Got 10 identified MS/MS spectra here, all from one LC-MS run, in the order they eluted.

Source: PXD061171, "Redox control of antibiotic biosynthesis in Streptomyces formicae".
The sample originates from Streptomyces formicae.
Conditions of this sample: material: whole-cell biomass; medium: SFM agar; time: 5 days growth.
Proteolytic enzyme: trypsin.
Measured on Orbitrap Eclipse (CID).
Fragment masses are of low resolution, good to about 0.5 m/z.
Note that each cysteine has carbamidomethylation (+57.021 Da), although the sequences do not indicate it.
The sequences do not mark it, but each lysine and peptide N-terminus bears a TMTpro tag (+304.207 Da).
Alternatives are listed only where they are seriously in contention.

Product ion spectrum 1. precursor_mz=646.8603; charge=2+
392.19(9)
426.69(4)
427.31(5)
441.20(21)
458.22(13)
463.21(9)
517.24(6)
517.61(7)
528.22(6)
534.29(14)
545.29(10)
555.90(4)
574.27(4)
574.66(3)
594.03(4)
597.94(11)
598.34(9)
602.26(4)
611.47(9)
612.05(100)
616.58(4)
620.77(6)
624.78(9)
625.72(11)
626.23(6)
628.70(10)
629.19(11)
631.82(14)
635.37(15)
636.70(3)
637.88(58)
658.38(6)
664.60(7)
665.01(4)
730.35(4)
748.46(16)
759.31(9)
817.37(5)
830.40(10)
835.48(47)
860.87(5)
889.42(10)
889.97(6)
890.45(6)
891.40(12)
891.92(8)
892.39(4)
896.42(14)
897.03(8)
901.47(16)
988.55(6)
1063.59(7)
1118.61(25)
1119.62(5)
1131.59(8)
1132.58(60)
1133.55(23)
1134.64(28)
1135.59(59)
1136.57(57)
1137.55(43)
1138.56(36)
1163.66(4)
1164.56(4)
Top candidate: SAATLSPGER (confidence 99%)
PTMs: only the fixed ones
Calculated mass: 1291.7057 Da
Protein's organism: Streptomyces formicae
Measured neutral mass: 1291.706 Da
Peak identities:
m/z 392.19: b1
m/z 441.20: y4-NH3
m/z 458.22: y4
m/z 463.21: b2
m/z 517.24: b3-NH3
m/z 528.22: y5-NH3
m/z 534.29: b3
m/z 545.29: y5
m/z 635.37: b4
m/z 637.88: p-H2O^2+
m/z 658.38: y6
m/z 730.35: b5-H2O
m/z 748.46: b5
m/z 759.31: y7
m/z 830.40: y8
m/z 835.48: b6
m/z 901.47: y9
m/z 1118.61: b9
m/z 1119.62: b9 iso1

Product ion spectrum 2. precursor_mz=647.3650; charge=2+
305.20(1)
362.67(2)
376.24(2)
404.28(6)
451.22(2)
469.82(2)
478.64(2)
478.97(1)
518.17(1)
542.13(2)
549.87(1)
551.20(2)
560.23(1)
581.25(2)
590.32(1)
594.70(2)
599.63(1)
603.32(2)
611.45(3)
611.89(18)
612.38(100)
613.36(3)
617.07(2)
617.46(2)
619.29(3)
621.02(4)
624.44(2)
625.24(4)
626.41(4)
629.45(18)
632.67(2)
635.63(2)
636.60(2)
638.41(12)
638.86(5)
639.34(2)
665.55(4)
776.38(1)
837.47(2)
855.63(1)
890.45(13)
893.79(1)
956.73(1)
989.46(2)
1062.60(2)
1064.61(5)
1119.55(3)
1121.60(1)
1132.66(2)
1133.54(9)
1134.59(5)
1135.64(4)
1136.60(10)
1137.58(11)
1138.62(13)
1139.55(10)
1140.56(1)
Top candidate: VGGHSITYR (confidence 90%)
PTMs: only the fixed ones
Calculated mass: 1292.7162 Da
Protein's organism: Streptomyces formicae
Measured neutral mass: 1292.715 Da
Peak identities:
m/z 376.24: a1
m/z 404.28: b1
m/z 638.41: p-H2O^2+
m/z 890.45: y8
m/z 1119.55: b8

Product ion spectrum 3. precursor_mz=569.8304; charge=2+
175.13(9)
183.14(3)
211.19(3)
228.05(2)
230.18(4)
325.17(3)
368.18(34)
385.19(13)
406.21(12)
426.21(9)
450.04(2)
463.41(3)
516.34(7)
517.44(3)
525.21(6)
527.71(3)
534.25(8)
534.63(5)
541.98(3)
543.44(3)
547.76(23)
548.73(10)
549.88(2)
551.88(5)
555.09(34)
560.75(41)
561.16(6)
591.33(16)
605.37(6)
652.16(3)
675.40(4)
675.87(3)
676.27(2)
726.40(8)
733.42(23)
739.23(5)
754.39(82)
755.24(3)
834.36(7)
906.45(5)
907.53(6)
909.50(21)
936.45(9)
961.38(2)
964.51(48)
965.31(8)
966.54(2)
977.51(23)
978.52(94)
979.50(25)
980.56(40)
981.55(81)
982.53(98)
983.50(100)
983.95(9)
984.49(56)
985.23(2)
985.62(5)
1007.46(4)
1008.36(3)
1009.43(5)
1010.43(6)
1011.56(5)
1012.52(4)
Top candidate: TGAGYPLR (confidence 99%)
PTMs: only the fixed ones
Calculated mass: 1137.6467 Da
Protein's organism: Streptomyces formicae
Measured neutral mass: 1137.646 Da
Peak identities:
m/z 175.13: y1
m/z 368.18: y3-NH3
m/z 385.19: y3
m/z 406.21: b1
m/z 463.41: b2
m/z 516.34: b3-H2O
m/z 534.25: b3
m/z 560.75: p-H2O^2+
m/z 591.33: b4
m/z 605.37: y5
m/z 726.40: a5
m/z 733.42: y7
m/z 754.39: b5
m/z 755.24: b5 iso1
m/z 936.45: a7
m/z 964.51: b7
m/z 965.31: b7 iso1

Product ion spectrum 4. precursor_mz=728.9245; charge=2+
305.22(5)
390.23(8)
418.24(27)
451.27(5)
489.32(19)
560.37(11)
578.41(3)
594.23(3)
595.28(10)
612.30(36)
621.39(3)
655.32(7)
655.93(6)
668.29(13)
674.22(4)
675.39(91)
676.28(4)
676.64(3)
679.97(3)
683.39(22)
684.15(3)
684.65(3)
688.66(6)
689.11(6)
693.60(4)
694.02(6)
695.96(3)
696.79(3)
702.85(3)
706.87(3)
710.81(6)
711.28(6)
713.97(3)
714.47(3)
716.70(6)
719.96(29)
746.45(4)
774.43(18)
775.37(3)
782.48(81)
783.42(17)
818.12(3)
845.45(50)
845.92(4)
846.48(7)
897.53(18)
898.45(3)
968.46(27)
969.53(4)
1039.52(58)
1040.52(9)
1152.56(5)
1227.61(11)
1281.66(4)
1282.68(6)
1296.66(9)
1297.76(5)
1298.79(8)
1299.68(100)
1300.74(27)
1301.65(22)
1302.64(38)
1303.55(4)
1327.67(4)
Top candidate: LAADVAPPGSVR (confidence 99%)
PTMs: only the fixed ones
Calculated mass: 1455.8370 Da
Protein's organism: Streptomyces formicae
Measured neutral mass: 1455.834 Da
Peak identities:
m/z 390.23: a1
m/z 418.24: y4 or b1
m/z 489.32: b2
m/z 560.37: b3
m/z 594.23: y6-H2O
m/z 595.28: y6-NH3
m/z 612.30: y6
m/z 675.39: b4
m/z 676.28: b4 iso1
m/z 683.39: y7
m/z 719.96: p-H2O^2+
m/z 746.45: a5
m/z 774.43: b5
m/z 775.37: b5 iso1
m/z 782.48: y8
m/z 783.42: y8 iso1
m/z 845.45: b6
m/z 897.53: y9
m/z 898.45: y9 iso1
m/z 968.46: y10
m/z 969.53: y10 iso1
m/z 1039.52: y11
m/z 1040.52: y11 iso1
m/z 1282.68: b11

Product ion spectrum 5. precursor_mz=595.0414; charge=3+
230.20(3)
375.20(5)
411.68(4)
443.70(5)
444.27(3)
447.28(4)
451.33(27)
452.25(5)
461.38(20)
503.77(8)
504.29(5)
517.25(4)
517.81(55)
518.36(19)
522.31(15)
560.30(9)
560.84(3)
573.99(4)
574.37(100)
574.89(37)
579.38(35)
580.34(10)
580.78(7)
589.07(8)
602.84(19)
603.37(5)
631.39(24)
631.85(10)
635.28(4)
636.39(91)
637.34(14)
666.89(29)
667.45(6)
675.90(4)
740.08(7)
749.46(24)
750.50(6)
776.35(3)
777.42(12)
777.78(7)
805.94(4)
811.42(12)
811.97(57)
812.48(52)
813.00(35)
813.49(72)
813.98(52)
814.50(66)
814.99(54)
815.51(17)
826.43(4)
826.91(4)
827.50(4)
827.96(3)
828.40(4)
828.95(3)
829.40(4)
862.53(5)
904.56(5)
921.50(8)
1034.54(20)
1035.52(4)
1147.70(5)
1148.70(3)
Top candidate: RPYTVILGGAK (confidence 99%)
PTMs: only the fixed ones
Calculated mass: 1782.1013 Da
Protein's organism: Streptomyces formicae
Measured neutral mass: 1782.102 Da
Peak identities:
m/z 375.20: y5^2+
m/z 451.33: y1
m/z 461.38: b1 or b5^2+
m/z 504.29: y2-H2O
m/z 517.81: b6^2+
m/z 522.31: y2
m/z 574.37: b7^2+
m/z 579.38: y3
m/z 580.34: y3 iso1
m/z 602.84: b8^2+
m/z 631.39: b9^2+
m/z 636.39: y4
m/z 637.34: y4 iso1
m/z 666.89: b10^2+
m/z 749.46: y5
m/z 750.50: y5 iso1
m/z 862.53: y6
m/z 921.50: b5
m/z 1034.54: b6
m/z 1035.52: b6 iso1
m/z 1147.70: b7
m/z 1148.70: b7 iso1

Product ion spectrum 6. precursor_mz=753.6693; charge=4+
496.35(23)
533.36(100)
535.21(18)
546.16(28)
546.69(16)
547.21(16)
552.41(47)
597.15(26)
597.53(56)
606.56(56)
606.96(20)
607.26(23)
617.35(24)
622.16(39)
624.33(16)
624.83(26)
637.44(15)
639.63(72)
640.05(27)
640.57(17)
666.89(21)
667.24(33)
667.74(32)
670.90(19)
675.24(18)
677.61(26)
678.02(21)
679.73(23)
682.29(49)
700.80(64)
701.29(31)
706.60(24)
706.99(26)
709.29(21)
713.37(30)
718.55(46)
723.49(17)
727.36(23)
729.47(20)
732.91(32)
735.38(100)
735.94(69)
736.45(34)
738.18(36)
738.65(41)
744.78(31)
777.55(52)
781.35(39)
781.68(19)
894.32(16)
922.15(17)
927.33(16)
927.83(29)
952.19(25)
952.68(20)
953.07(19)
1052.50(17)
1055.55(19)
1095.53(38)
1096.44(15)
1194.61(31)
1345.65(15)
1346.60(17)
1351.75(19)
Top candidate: AVGKPLTGHQGYVNSLVFSTDGR (confidence 99%)
PTMs: only the fixed ones
Calculated mass: 3010.6485 Da
Protein's organism: Streptomyces formicae
Measured neutral mass: 3010.648 Da
Peak identities:
m/z 535.21: y5
m/z 552.41: b11^3+
m/z 606.96: b12^3+
m/z 667.24: b8^2+
m/z 679.73: y12^2+
m/z 682.29: y6
m/z 706.99: b15^3+
m/z 735.38: b9^2+
m/z 744.78: b16^3+
m/z 777.55: b17^3+
m/z 781.35: y7
m/z 894.32: y8
m/z 927.83: b21^3+
m/z 1095.53: y10
m/z 1096.44: y10 iso1
m/z 1194.61: y11

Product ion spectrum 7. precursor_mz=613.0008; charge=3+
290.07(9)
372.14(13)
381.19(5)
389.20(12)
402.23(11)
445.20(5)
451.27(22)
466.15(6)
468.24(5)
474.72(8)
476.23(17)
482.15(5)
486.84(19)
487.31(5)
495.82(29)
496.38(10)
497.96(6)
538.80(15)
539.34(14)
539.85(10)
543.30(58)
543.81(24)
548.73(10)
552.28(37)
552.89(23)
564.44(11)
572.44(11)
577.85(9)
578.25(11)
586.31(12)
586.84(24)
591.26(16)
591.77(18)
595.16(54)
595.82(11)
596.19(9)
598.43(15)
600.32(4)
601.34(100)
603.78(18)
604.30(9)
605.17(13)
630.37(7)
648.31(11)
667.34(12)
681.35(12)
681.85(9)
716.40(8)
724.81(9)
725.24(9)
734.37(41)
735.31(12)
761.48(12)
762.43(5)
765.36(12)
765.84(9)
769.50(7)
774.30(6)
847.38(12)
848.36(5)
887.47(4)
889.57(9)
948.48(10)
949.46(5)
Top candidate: EITLQTLEESVDR (confidence 99%)
PTMs: only the fixed ones
Calculated mass: 1835.9801 Da
Protein's organism: Streptomyces formicae
Measured neutral mass: 1835.981 Da
Peak identities:
m/z 290.07: y2
m/z 389.20: y3
m/z 474.72: y8^2+
m/z 476.23: y4
m/z 495.82: b6^2+
m/z 538.80: y9^2+
m/z 543.30: b7-H2O^2+
m/z 552.28: b7^2+
m/z 595.16: y10^2+
m/z 605.17: y5
m/z 630.37: b3-H2O
m/z 648.31: b3
m/z 681.35: b9^2+
m/z 724.81: b10^2+
m/z 734.37: y6
m/z 735.31: y6 iso1
m/z 761.48: b4
m/z 762.43: b4 iso1
m/z 847.38: y7
m/z 848.36: y7 iso1
m/z 889.57: b5
m/z 948.48: y8
m/z 949.46: y8 iso1

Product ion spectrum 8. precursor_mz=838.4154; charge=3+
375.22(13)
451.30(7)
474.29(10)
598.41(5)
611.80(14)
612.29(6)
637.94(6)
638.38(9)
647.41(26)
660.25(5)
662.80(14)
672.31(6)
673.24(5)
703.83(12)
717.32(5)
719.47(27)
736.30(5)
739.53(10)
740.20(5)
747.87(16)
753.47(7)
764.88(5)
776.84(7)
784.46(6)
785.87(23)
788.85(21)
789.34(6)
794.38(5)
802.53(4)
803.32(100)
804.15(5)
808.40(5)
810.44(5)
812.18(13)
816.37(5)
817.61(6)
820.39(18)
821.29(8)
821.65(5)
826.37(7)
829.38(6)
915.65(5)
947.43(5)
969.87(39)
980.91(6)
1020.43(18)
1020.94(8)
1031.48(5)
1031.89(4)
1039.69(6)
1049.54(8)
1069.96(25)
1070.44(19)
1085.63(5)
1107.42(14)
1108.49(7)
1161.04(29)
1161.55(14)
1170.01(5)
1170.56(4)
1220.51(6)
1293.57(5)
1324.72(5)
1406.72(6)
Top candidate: VVGDSM(+15.99)IEAAICDGDWVTVR (confidence 90%)
PTMs: oxidation on M6
Calculated mass: 2512.2263 Da
Protein's organism: Streptomyces formicae
Measured neutral mass: 2512.224 Da
Peak identities:
m/z 375.22: y3
m/z 474.29: y4
m/z 611.80: b9^2+
m/z 638.38: b10-H2O^2+
m/z 647.41: b10^2+ or a4
m/z 660.25: y5
m/z 703.83: b11^2+
m/z 803.32: y14^2+
m/z 947.43: y8
m/z 1020.43: b16^2+
m/z 1069.96: b17^2+
m/z 1107.42: y9
m/z 1108.49: y9 iso1
m/z 1161.04: b19-H2O^2+
m/z 1170.01: b19^2+
m/z 1220.51: y10
m/z 1293.57: b10
m/z 1406.72: b11

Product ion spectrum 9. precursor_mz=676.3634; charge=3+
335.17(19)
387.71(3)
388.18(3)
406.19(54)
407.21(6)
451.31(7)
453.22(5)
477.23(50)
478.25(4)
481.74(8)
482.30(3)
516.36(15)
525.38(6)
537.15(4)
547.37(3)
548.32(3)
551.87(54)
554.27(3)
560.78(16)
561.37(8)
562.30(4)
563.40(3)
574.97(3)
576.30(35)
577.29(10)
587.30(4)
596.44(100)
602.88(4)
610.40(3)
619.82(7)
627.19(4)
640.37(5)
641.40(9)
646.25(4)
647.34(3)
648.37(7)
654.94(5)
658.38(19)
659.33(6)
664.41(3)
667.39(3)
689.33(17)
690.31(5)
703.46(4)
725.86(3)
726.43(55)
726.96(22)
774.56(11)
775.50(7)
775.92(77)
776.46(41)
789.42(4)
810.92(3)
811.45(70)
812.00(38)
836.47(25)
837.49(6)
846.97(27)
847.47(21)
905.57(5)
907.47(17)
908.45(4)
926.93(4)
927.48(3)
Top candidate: VADIAMGSAAFLVAACR (confidence 99%)
PTMs: only the fixed ones
Calculated mass: 2026.0664 Da
Protein's organism: Streptomyces formicae
Measured neutral mass: 2026.068 Da
Peak identities:
m/z 335.17: y2
m/z 406.19: y3
m/z 407.21: y3 iso1
m/z 477.23: y4
m/z 478.25: y4 iso1
m/z 481.74: b7^2+ or y9-NH3^2+
m/z 516.36: b8-H2O^2+
m/z 551.87: b9-H2O^2+
m/z 560.78: b9^2+
m/z 576.30: y5
m/z 577.29: y5 iso1
m/z 596.44: b10^2+
m/z 689.33: y6
m/z 690.31: y6 iso1
m/z 703.46: b4
m/z 726.43: b12^2+
m/z 774.56: b5
m/z 775.50: b5 iso1
m/z 775.92: b13^2+
m/z 811.45: b14^2+
m/z 836.47: y7
m/z 837.49: y7 iso1
m/z 846.97: b15^2+
m/z 905.57: b6
m/z 907.47: y8
m/z 908.45: y8 iso1

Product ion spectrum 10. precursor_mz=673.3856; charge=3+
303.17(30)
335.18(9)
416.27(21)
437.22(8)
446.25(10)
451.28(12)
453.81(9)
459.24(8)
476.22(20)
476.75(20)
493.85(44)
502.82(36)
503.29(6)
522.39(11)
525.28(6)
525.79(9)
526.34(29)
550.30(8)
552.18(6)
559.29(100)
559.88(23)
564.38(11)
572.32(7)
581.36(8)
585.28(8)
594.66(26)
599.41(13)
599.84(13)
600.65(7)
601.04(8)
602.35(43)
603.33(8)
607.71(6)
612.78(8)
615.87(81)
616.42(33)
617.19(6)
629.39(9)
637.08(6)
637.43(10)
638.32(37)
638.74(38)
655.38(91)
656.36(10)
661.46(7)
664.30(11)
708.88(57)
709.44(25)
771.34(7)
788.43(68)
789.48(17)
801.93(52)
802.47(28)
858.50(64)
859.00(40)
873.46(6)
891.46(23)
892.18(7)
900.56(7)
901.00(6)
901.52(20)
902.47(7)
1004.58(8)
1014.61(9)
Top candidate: GTTPETILLWWLQR (confidence 90%)
PTMs: only the fixed ones
Calculated mass: 2017.1321 Da
Protein's organism: Streptomyces formicae
Measured neutral mass: 2017.135 Da
Peak identities:
m/z 303.17: y2
m/z 416.27: y3
m/z 446.25: b6^2+ or b2-NH3
m/z 451.28: y6^2+
m/z 493.85: b7-H2O^2+
m/z 502.82: b7^2+
m/z 550.30: b8-H2O^2+
m/z 559.29: b8^2+
m/z 564.38: b3 or y8^2+
m/z 585.28: y4-NH3
m/z 602.35: y4
m/z 603.33: y4 iso1
m/z 615.87: b9^2+
m/z 661.46: b4
m/z 708.88: b10^2+
m/z 771.34: y5-NH3
m/z 788.43: y5
m/z 789.48: y5 iso1
m/z 801.93: b11^2+
m/z 858.50: b12^2+
m/z 873.46: b6-H2O
m/z 891.46: b6
m/z 901.52: y6
m/z 902.47: y6 iso1
m/z 1004.58: b7
m/z 1014.61: y7